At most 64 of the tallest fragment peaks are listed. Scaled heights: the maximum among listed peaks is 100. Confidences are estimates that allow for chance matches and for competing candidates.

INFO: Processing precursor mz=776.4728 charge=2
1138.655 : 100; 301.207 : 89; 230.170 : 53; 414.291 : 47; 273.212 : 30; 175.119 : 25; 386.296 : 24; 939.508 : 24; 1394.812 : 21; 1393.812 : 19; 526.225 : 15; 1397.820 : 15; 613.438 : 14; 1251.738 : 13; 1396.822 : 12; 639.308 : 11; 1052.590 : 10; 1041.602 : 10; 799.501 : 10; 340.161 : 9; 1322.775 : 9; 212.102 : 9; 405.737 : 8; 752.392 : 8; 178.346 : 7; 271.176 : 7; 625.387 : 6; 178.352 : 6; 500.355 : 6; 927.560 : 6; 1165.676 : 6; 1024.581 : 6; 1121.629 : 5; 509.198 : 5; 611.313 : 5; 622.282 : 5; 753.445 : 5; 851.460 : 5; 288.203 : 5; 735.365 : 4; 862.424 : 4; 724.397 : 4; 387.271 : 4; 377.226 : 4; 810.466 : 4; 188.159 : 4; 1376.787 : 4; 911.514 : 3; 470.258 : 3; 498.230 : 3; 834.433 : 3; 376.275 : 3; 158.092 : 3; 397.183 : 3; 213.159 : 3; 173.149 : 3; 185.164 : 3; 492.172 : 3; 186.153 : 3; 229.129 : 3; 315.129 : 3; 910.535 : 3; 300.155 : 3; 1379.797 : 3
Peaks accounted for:
m/z 175.119: y1
m/z 288.203: y2
m/z 387.271: y3
m/z 500.355: y4
m/z 613.438: y5
m/z 799.501: y7
m/z 927.560: y8
m/z 1041.602: y9
m/z 1138.655: y10
m/z 1251.738: y11
m/z 301.207: b1
m/z 414.291: b2
m/z 625.387: b4
m/z 753.445: b5
m/z 810.466: b6
m/z 939.508: b7
m/z 1052.590: b8
m/z 1165.676: b9
m/z 158.092: y1-17
m/z 271.176: y2-17
m/z 910.535: y8-17
m/z 1024.581: y9-17
m/z 1121.629: y10-17
m/z 273.212: a1
m/z 386.296: a2
m/z 911.514: a7
m/z 185.164: int. LV-28
m/z 212.102: int. PN
m/z 213.159: int. LV
m/z 300.155: int. GEI
m/z 315.129: int. QGE
m/z 340.161: int. PNQ
m/z 397.183: int. PNQG
m/z 526.225: int. PNQGE
m/z 639.308: int. PNQGEI
m/z 230.170: tag ion
Top candidate: [+229.1629]-AIPNQGEILVIR, 99%
Calculated monoisotopic mass: 1550.9347 Da
Precursor mass error: -2.4 ppm
Matched intensity: 77%
Bond coverage: 11 of 11

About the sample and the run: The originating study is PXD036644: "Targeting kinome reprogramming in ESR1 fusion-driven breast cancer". The study covers Homo sapiens and Mus musculus. Recorded for this sample: material: patient-derived xenograft tumor; clinical group: ER-positive breast cancer; fraction: 04. Digestion: trypsin. The measurements used LTQ Orbitrap as the mass spectrometer and HCD for fragmentation.